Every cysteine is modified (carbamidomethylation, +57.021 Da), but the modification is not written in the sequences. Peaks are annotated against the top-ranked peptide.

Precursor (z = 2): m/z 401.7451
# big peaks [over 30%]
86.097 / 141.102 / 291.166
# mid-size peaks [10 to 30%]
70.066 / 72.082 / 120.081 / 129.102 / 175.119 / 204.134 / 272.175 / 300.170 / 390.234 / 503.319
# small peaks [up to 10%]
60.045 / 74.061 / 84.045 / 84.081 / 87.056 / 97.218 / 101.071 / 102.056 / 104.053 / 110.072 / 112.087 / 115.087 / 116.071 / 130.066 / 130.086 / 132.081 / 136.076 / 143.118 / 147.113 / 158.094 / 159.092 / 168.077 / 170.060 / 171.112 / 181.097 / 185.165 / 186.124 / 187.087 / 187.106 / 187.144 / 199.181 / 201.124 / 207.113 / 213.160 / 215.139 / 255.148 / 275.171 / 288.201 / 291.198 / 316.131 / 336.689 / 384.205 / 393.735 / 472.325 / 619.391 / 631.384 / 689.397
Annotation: 60.045 (immonium S), 72.082 (immonium V), 84.081 (immonium K-NH3), 86.097 (immonium L/I), 129.102 (y(1)-H2O), 130.086 (y(1)-NH3), 147.113 (y(1)), 159.092 (immonium W), 185.165 (int(IV-CO)), 186.124 (y(2)-H2O), 187.106 (y(2)-NH3), 204.134 (y(2)), 213.160 (int(IV)), 272.175 (a(2)), 291.166 (y(3)), 300.170 (b(2)), 336.689 (y(6)-NH3(2+)), 390.234 (y(4)), 503.319 (y(5)), 689.397 (y(6))
Best candidate: LWIVSGK
Posterior probability: 99%
Modifications: none; Elemental formula: C39H63N9O9; Precursor mass error: +1.0 ppm; Backbone bonds with an ion: 6 of 6; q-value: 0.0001; Source protein: arsenite-transporting ATPase (MXAN_5817, Q1D069); Taxon: Myxococcus xanthus; Precursor neutral mass: 801.476 Da

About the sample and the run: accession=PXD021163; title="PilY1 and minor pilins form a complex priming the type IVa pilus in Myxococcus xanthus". The sample is from Myxococcus xanthus DK 1622. The sample: strain: DK1622 derivative. The peptides result from digestion with trypsin. The instrument in this experiment was Q Exactive.